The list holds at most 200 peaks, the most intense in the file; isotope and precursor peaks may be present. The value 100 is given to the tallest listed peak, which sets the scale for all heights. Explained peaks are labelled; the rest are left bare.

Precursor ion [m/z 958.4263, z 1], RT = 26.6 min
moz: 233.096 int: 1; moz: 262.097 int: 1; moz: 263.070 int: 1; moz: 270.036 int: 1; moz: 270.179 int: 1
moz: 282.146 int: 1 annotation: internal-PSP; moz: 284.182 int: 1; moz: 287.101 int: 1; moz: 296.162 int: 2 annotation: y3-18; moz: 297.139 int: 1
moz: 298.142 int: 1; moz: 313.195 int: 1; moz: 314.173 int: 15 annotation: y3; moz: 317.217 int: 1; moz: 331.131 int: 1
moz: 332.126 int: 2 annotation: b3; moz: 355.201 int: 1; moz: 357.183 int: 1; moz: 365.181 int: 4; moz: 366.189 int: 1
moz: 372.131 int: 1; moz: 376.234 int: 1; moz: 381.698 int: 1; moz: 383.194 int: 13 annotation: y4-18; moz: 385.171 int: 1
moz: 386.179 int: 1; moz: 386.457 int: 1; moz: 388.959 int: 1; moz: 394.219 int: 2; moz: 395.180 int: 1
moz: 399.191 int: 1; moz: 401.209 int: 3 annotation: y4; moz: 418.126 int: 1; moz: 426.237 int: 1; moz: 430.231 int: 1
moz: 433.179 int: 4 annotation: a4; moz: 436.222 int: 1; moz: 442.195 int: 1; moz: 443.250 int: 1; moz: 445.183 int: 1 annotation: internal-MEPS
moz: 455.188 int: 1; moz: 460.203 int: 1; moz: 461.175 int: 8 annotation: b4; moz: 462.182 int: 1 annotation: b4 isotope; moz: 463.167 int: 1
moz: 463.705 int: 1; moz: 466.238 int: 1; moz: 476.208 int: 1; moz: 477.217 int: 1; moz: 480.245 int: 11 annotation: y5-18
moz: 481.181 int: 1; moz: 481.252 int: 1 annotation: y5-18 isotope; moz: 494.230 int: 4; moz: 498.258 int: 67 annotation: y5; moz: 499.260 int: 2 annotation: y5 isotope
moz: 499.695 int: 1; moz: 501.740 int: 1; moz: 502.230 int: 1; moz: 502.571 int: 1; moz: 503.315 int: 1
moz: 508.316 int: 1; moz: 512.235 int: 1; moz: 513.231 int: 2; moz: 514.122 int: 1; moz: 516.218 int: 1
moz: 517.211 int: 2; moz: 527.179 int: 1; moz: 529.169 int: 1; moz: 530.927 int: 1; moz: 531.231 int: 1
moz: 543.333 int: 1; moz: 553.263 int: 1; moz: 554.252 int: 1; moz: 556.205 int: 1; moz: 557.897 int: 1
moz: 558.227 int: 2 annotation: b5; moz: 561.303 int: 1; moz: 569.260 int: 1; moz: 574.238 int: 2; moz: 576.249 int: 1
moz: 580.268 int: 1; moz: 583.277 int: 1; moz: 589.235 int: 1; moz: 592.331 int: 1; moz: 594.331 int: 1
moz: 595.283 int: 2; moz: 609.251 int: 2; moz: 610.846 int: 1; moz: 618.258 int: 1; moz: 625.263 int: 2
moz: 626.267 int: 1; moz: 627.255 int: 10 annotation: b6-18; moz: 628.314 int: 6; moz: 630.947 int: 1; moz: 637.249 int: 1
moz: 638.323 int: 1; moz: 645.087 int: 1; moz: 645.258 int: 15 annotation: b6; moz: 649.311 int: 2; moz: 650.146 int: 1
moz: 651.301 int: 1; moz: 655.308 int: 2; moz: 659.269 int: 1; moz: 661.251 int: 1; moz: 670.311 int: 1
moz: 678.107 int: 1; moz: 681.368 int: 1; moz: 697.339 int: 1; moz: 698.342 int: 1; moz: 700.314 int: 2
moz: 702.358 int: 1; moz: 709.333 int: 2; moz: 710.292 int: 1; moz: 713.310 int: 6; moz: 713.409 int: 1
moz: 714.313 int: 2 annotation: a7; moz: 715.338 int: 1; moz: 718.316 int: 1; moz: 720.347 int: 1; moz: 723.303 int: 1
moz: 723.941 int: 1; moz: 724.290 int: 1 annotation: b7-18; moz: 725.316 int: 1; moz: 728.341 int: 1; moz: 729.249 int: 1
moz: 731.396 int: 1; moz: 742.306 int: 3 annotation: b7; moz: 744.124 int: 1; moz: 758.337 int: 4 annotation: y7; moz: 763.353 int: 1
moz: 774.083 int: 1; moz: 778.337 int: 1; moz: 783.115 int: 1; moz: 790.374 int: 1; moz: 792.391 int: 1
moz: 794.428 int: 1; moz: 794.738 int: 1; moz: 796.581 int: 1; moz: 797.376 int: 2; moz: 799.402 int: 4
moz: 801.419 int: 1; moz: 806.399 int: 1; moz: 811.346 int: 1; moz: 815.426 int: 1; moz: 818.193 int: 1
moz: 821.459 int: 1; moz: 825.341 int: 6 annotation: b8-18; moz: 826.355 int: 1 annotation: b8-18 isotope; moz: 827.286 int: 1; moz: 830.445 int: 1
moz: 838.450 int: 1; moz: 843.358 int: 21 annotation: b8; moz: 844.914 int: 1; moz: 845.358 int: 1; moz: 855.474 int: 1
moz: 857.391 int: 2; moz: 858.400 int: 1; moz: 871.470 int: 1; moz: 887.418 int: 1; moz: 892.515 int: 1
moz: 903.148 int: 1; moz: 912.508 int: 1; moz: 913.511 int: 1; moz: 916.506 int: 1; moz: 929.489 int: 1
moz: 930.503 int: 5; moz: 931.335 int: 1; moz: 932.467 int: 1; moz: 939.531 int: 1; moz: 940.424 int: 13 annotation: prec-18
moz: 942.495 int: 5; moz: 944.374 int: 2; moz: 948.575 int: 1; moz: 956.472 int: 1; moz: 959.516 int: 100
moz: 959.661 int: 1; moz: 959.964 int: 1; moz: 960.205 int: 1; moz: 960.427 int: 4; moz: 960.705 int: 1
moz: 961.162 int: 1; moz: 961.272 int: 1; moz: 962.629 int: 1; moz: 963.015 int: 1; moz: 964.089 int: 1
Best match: AEMEPSPTP (99%)
Modifications: none
Elemental formula: C40H63N9O16S
Monoisotopic mass: 957.4113 Da
Precursor mass error: +8.0 ppm
Share of listed intensity explained: 44%
Backbone bonds with an ion: 7 of 8
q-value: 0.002
Protein match: Hairy/enhancer-of-split related with YRPW motif-like protein (HEYL, Q9NQ87)
Residues: 158-166
Measured neutral mass: 957.419 Da

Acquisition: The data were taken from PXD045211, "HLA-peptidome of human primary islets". Sample from Homo sapiens. Experimental condition: material: pancreatic islets; clinical group: non-diabetic donor; treatment: none (untreated); extract: HLA class I-bound peptides (W6/32 immunoprecipitation). The experiment did not involve protease digestion of the sample. The mass spectrometer was timsTOF SCP.